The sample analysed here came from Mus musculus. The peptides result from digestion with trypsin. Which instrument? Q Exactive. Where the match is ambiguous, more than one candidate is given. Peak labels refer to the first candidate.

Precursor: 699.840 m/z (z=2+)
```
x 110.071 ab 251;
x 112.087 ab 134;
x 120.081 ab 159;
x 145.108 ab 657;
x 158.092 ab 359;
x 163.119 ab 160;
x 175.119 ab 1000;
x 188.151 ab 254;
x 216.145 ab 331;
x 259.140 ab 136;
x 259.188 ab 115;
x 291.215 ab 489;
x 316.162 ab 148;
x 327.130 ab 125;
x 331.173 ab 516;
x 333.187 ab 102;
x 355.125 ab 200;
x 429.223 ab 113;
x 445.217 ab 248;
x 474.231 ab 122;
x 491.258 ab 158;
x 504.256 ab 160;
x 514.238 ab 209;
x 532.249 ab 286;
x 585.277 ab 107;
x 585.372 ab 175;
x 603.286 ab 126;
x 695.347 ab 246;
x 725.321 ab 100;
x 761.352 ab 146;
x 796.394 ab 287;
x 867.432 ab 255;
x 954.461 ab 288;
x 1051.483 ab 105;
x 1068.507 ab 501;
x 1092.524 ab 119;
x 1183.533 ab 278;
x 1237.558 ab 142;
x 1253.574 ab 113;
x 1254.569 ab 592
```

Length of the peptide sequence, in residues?
Its length is 13 residues.

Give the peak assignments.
{"imm R-NH3": 112.087, "imm F": 120.081, "cleaved tag": 145.108, "y1-NH3": 158.092, "y1": 175.119, "a1": 188.151, "b1": 216.145, "y2-NH3": 259.140, "y3-NH3": 316.162, "b2": 331.173, "y3": 333.187, "b3": 445.217, "y5-NH3": 474.231, "y5": 491.258, "a4": 504.256, "b4-H2O": 514.238, "b4": 532.249, "b5-H2O": 585.277, "b5": 603.286, "y7": 695.347, "b7": 761.352, "y8": 796.394, "y9": 867.432, "y10": 954.461, "y11-NH3": 1051.483, "y11": 1068.507, "y12": 1183.533}

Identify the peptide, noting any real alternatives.
1. (itraq4)-ADNSATGFGTGTR (prob. 99%)

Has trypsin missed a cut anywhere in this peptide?
None were missed.

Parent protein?
Aminopeptidase N (Anpep, P97449), residues 922 to 934.

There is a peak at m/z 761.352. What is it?
At m/z 761.352: b7, corresponding to the first 7 residues (ADNSATG), charge 1+.